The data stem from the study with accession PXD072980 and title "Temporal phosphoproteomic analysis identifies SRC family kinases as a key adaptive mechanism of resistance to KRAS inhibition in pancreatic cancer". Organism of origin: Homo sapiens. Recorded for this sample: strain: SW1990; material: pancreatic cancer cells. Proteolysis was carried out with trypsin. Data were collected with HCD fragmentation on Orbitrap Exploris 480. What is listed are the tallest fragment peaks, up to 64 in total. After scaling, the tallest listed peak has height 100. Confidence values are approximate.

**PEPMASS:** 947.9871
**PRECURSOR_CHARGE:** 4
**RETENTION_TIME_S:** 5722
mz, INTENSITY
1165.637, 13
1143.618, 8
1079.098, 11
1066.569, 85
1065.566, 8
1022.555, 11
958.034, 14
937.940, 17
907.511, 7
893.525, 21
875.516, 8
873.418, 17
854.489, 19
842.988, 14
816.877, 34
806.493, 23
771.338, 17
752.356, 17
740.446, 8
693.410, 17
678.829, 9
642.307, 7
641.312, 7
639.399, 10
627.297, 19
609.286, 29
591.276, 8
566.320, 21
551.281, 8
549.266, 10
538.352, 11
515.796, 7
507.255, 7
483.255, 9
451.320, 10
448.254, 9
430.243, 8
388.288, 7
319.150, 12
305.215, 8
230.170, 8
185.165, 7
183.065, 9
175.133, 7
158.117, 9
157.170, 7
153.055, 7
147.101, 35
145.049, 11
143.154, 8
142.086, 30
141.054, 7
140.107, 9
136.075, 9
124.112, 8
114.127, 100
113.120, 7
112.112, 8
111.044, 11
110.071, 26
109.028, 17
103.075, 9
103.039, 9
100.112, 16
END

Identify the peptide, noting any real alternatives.
(tmtpro)-TTSVISHTY(ph)EEIETESK(tmtpro)VPDNTTSK(tmtpro)
Certainty: confident
Alternatives: n/a

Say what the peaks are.
Imm-H 110.071, Imm-Y 136.075, whole tag 305.215, y1 451.320, b7(2+) 515.796, y2 538.352, b8(2+) 566.320, y3 639.399, b9-18(2+) 678.829, b4 693.410, y4 740.446, b10(2+) 752.356, b5 806.493, b11(2+) 816.877, y10(2+) 842.988, y5 854.489, b12(2+) 873.418, b6-18 875.516, b6 893.525, y11(2+) 907.511, b13(2+) 937.940, y12(2+) 958.034, y13(2+) 1022.555, y7 1066.569, y14(2+) 1079.098, y15(2+) 1143.618, y8 1165.637

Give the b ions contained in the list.
b4, b5, b6, b7, b8, b10, b11, b12 and b13.

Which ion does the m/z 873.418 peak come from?
The peak at m/z 873.418 is assigned to b12(2+), which represents the first 12 residues (TTSVISHTYEEI), charge 2+.

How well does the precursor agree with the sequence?
By calculation the m/z is 947.9879, which means an error of -0.9 ppm.

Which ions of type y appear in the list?
y1, y2, y3, y4, y5, y7, y8, y10, y11, y12, y13, y14 and y15.